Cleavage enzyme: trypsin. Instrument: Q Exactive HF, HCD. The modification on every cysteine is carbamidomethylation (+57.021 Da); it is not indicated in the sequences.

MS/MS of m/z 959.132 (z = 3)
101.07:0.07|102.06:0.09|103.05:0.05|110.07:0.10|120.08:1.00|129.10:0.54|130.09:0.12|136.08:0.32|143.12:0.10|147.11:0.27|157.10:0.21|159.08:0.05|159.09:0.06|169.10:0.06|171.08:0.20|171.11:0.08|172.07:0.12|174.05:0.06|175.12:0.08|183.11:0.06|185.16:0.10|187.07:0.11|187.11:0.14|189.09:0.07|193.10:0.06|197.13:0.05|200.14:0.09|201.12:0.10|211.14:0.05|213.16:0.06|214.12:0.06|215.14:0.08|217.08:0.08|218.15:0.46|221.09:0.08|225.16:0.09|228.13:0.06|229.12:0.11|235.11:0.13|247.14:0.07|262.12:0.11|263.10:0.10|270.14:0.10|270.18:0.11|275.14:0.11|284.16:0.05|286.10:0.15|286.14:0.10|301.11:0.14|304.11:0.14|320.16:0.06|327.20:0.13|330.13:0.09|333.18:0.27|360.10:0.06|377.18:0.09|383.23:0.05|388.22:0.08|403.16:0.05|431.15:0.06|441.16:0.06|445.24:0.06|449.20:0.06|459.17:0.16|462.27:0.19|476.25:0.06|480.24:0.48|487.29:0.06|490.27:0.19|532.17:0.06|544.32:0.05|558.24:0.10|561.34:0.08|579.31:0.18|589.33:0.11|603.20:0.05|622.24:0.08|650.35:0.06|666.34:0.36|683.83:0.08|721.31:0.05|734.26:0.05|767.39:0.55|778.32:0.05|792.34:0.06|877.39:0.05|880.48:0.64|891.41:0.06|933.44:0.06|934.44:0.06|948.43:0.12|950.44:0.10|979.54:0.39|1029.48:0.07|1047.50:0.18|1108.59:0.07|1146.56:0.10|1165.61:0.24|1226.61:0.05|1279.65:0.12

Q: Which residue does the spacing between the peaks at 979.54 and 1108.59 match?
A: Subtraction gives 129.05, which matches the residue mass of glutamate (E) (129.04).

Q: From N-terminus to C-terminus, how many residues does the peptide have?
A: Number of residues: 27.

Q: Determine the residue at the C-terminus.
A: Lysine [K].

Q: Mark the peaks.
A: [(147.11, "y_1"), (218.15, "y_2"), (333.18, "y_3"), (480.24, "y_4"), (579.31, "y_5"), (666.34, "y_6"), (767.39, "y_7"), (880.48, "y_8"), (979.54, "y_9"), (1108.59, "y_10"), (1165.61, "y_11"), (1279.65, "y_12"), (157.10, "b_2"), (270.18, "b_3"), (327.20, "b_4"), (490.27, "b_5"), (589.33, "b_6"), (948.43, "b_9"), (1047.50, "b_10"), (1146.56, "b_11"), (130.09, "y_1-NH3"), (200.14, "y_2-H2O"), (201.12, "y_2-NH3"), (1029.48, "b_10-H2O"), (129.10, "a_2"), (561.34, "a_6"), (143.12, "int(LG-CO)"), (159.08, "int(GE-CO)"), (169.10, "int(VS-H2O)"), (171.08, "int(ST-H2O)"), (171.11, "int(LG)"), (172.07, "int(NG)"), (185.16, "int(VL-CO)"), (187.07, "int(GE)"), (187.11, "int(VS)"), (189.09, "int(ST)"), (193.10, "int(GY-CO)"), (197.13, "int(LT-H2O)"), (213.16, "int(VL)"), (215.14, "int(LT)"), (217.08, "int(TD)"), (221.09, "int(GY)"), (229.12, "int(VE)"), (235.11, "int(DF-CO)"), (247.14, "int(VF)"), (262.12, "int(FN)"), (263.10, "int(DF)"), (286.10, "int(STD-H2O)"), (286.14, "int(GEV)"), (301.11, "int(NGE)"), (304.11, "int(STD)"), (320.16, "int(GYV)"), (330.13, "int(DDV)"), (360.10, "int(EDD)"), (449.20, "int(GYVE)"), (459.17, "int(VEDD)"), (102.06, "E immonium"), (120.08, "F immonium"), (136.08, "Y immonium")]

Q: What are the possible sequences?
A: GVLGYVEDDVVSTDFNGEVLTSVFDAK
Match confidence: 99%